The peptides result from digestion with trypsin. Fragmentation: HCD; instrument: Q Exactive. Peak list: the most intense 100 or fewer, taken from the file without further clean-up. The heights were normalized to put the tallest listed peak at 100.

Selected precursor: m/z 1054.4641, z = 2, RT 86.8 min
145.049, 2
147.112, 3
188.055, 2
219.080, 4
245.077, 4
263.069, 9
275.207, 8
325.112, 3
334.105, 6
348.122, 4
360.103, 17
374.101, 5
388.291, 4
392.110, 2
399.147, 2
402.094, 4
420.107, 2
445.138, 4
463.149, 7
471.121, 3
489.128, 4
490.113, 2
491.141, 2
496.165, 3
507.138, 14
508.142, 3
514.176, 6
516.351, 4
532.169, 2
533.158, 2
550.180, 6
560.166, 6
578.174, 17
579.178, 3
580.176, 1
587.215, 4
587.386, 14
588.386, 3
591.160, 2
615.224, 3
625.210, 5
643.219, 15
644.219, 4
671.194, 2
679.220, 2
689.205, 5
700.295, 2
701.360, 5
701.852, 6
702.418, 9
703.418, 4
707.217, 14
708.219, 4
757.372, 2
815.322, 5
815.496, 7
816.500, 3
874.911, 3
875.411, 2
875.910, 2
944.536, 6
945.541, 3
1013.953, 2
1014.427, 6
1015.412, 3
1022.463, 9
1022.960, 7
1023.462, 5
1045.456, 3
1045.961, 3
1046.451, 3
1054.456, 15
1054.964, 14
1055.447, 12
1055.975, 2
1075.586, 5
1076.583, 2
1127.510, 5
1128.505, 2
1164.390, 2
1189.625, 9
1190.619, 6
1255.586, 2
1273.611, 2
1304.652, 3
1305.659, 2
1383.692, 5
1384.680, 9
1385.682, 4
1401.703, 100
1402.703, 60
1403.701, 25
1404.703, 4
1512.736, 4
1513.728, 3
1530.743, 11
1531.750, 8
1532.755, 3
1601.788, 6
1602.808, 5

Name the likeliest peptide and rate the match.
DEDM[Oxidation]AEPDNMEIDAQIKK (almost certain)

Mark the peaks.
y1 at 147.112; internal-M[Oxidation]A at 219.080; b2 at 245.077; internal-DM[Oxidation] at 263.069; y2 at 275.207; internal-DM[Oxidation]A at 334.105; internal-M[Oxidation]AE at 348.122; b3 at 360.103; internal-EDM[Oxidation]-H2O at 374.101; y3 at 388.291; internal-EDM[Oxidation] at 392.110; internal-EDM[Oxidation]A at 463.149; b4-H2O at 489.128; b4 at 507.138; b4 iso1 at 508.142; b5-CH4SO at 514.176; y4 at 516.351; a5 at 550.180; b5-H2O at 560.166; b5 at 578.174; b5 iso1 at 579.178; internal-PDNME at 587.215; y5 at 587.386; y5 iso1 at 588.386; b6-CH4SO at 643.219; b6-CH4SO iso1 at 644.219; a6 at 679.220; b6-H2O at 689.205; internal-PDNMEI at 700.295; y12(2+) at 701.360; y6 at 702.418; y6 iso1 at 703.418; b6 at 707.217; b6 iso1 at 708.219; y13-NH3(2+) at 757.372; y7 at 815.496; y7 iso1 at 816.500; y15(2+) at 874.911; y15(2+) iso1 at 875.411; y15(2+) iso2 at 875.910; y8 at 944.536; y8 iso1 at 945.541; parent-CH4SO(2+) at 1022.463; parent-CH4SO(2+) iso1 at 1022.960; parent-CH4SO(2+) iso2 at 1023.462; parent-H2O(2+) at 1045.456; parent-H2O(2+) iso1 at 1045.961; parent(2+) at 1054.456; parent(2+) iso1 at 1054.964; y9 at 1075.586; y9 iso1 at 1076.583; b10 at 1164.390; y10 at 1189.625; y10 iso1 at 1190.619; y11 at 1304.652; y11 iso1 at 1305.659; y12-H2O at 1383.692; y12-NH3 at 1384.680; y12-NH3 iso1 at 1385.682; y12 at 1401.703; y12 iso1 at 1402.703; y12 iso2 at 1403.701; y12 iso3 at 1404.703; y13-H2O at 1512.736; y13-H2O iso1 at 1513.728; y13 at 1530.743; y13 iso1 at 1531.750; y13 iso2 at 1532.755; y14 at 1601.788

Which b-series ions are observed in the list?
b2, b3, b4, b5, b6 and b10.

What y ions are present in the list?
y1, y2, y3, y4, y5, y6, y7, y8, y9, y10, y11, y12, y13, y14 and y15.

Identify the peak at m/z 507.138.
m/z 507.138, ion b4, the first 4 residues (DEDM), charge 1+.